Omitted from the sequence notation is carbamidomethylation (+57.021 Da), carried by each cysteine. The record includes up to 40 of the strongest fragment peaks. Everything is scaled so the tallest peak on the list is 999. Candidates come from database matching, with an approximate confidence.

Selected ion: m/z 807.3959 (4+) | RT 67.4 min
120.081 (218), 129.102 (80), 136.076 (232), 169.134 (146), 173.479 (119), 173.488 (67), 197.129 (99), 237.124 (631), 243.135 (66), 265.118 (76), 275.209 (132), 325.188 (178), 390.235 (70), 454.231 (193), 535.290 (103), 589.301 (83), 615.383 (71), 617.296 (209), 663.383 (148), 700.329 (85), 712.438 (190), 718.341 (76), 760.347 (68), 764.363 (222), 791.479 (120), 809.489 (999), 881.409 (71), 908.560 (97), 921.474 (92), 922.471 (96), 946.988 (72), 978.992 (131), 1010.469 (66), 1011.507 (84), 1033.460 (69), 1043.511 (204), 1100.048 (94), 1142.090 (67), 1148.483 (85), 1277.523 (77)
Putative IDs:
1. TYPVQEYFLEDCIQM(+15.99)THFVPPPKDKK (very strong)
Modifications: oxidation on M15
Theoretical neutral mass: 3225.5515 Da
Precursor mass error: +0.9 ppm
Intensity explained: 89%
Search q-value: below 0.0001
Protein's organism: Homo sapiens
Precursor neutral mass: 3225.554 Da
Residues whose order the peaks leave open: T1-Y2, P3-Q5, C12-F18, P22-K23
Ions assigned:
809.489	y7
237.124	a2
136.076	imm. Y
764.363	internal PVQEYF
120.081	imm. F
617.296	internal PVQEY
1043.511	y17^2+
454.231	internal PVQE
712.438	y6
325.188	internal PVQ
663.383	internal PPPKDK
169.134	internal PV-28
275.209	y2
978.992	y16^2+
791.479	y7-18
535.290	internal PPPKD
197.129	internal PV
908.560	y8
1100.048	y18^2+
921.474	y15^2+
700.329	b6-18
1011.507	y17-64^2+
589.301	b5
129.102	y1-18
265.118	b2
718.341	b6
946.988	y16-64^2+
615.383	y5
881.409	b7
390.235	y3
243.135	internal LE
1010.469	b8-18

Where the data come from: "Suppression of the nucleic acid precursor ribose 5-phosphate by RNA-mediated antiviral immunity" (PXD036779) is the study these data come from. Origin (species): Homo sapiens. Recorded for this sample: strain: HEK293 (PKR suppressed); material: cells; time: 48 h after transfection; extract: GFP-Trap pull-down, tryptic digest. The peptides come from proteins digested with trypsin. What were the spectra measured on? Orbitrap Fusion.